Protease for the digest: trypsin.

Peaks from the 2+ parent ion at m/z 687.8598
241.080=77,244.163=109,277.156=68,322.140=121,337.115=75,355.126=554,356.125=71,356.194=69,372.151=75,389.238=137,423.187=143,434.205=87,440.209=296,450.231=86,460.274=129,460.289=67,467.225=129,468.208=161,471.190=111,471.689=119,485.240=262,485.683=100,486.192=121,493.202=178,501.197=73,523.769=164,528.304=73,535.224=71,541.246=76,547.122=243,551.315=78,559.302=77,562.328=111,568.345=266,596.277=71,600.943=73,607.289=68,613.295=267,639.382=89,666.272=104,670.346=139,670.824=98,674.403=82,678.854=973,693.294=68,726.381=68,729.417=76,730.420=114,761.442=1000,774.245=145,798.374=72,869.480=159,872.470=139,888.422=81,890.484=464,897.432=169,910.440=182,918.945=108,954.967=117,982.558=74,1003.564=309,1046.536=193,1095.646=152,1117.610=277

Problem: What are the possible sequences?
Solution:
#1 QENLESLTALEK - high

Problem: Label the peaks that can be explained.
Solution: 241.080 (b2-17), 355.126 (b3-17), 372.151 (b3), 389.238 (y3), 460.274 (y4), 467.225 (b4-18), 468.208 (b4-17), 485.240 (b4), 559.302 (y10^2), 596.277 (b5-18), 674.403 (y6), 678.854 (precursor-18^2), 761.442 (y7), 872.470 (y8-18), 890.484 (y8), 897.432 (b8-18), 1003.564 (y9), 1117.610 (y10)